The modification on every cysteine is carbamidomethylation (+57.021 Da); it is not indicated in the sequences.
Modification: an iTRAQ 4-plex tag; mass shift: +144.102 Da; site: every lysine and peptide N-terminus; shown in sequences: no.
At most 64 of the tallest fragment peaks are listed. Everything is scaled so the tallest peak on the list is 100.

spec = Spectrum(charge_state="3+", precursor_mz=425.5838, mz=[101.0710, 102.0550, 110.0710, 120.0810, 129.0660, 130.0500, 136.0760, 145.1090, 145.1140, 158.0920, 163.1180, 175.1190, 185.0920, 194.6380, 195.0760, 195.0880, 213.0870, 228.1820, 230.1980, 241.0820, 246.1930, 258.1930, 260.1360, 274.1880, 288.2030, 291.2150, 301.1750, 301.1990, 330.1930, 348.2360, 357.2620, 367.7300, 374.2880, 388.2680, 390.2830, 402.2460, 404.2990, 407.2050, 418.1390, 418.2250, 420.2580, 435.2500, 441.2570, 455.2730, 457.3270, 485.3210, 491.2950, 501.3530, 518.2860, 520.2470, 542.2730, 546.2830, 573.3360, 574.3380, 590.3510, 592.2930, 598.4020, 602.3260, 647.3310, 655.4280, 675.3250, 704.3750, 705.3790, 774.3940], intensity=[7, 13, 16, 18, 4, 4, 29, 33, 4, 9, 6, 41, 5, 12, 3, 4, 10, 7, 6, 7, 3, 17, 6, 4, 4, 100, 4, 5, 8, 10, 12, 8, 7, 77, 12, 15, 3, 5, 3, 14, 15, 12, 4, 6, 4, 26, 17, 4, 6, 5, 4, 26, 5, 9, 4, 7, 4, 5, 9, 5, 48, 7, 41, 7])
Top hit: ICQEVLPK
Chance of being right: 0.99
Mods: only the fixed ones
Calculated monoisotopic mass: 1273.7308 Da
Precursor error: -0.9 ppm
Protein's organism: Mus musculus
Order not shown by the fragments: none
Ions assigned:
y1	291.2150
y2	388.2680
y2++	194.6380
y3	501.3530
b1	258.1930
b2	418.2250
b3	546.2830
b4	675.3250
b5	774.3940
y1-NH3	274.1880
y6-H2O++	420.2580
a1	230.1980
a3	518.2860
a4	647.3310
internal CQE	418.1390
Q immonium	101.0710
E immonium	102.0550
tag ion	145.1090

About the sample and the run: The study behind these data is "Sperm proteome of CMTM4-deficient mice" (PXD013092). Material from Mus musculus was analysed. Sample details: material: sperm; itraq mix: Cmtm4 knockout and wild type. The protease here was trypsin. The data come from Q Exactive.